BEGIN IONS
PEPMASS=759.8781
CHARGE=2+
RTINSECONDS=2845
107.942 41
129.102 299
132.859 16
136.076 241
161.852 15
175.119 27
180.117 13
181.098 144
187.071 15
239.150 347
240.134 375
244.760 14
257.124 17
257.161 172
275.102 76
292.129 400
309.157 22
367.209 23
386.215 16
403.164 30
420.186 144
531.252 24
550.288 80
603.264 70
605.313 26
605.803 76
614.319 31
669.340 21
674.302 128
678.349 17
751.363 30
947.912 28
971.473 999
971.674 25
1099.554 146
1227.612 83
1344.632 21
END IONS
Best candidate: YQQKPTVAGC[+57.0215]GPGR (prob. 99%)
PTMs: carbamidomethylation on C10 | Molecular formula: C64H103N21O20S | Calculated mass: 1517.7409 Da | Error: +0.5 ppm | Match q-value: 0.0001 | Precursor neutral mass: 1517.742 Da
Assigned peaks: y1 175.119 | y4 386.215 | y6 603.264 | y7 674.302 | y10 971.473 | y11 1099.554 | y11 2+ 550.288 | y12 1227.612 | y12 2+ 614.319 | y13 2+ 678.349 | b2 292.129 | b3 420.186 | b13 1344.632 | y12-H2O 2+ 605.313 | y12-NH3 2+ 605.803 | y13-H2O 2+ 669.340 | b2-NH3 275.102 | b3-NH3 403.164 | b4-NH3 531.252 | parent-NH3 2+ 751.363 | int QQ 257.124 | int QK 257.161 | imm Y 136.076

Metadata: The biological source of the sample is Trichoplax sp. H2. Recorded for this sample: material: whole animals. Cleaved with trypsin. Acquired on Q Exactive with HCD.